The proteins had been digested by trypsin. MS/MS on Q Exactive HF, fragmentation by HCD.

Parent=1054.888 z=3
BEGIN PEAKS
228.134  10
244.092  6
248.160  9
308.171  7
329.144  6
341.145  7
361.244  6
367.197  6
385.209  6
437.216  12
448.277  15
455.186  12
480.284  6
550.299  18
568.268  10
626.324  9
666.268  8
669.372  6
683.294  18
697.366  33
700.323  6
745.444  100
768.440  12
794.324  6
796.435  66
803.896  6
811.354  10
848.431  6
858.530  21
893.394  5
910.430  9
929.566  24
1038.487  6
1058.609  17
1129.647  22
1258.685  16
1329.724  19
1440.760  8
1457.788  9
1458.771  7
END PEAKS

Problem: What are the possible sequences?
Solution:
#1 GIHELFVPENNLDQVQAEAEALPSLSITK: probable

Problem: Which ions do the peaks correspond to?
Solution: 248.160 -> y_2, 361.244 -> y_3, 448.277 -> y_4, 745.444 -> y_7, 858.530 -> y_8, 929.566 -> y_9, 1058.609 -> y_10, 1129.647 -> y_11, 1258.685 -> y_12, 1329.724 -> y_13, 1457.788 -> y_14, 308.171 -> b_3, 437.216 -> b_4, 550.299 -> b_5, 697.366 -> b_6, 796.435 -> b_7, 803.896 -> b_14^2, 1440.760 -> y_14-NH3, 669.372 -> a_6, 768.440 -> a_7, 228.134 -> NL internal, 244.092 -> EN internal, 329.144 -> QAE internal, 341.145 -> PEN internal, 385.209 -> AEAL internal, 455.186 -> PENN internal, 568.268 -> PENNL internal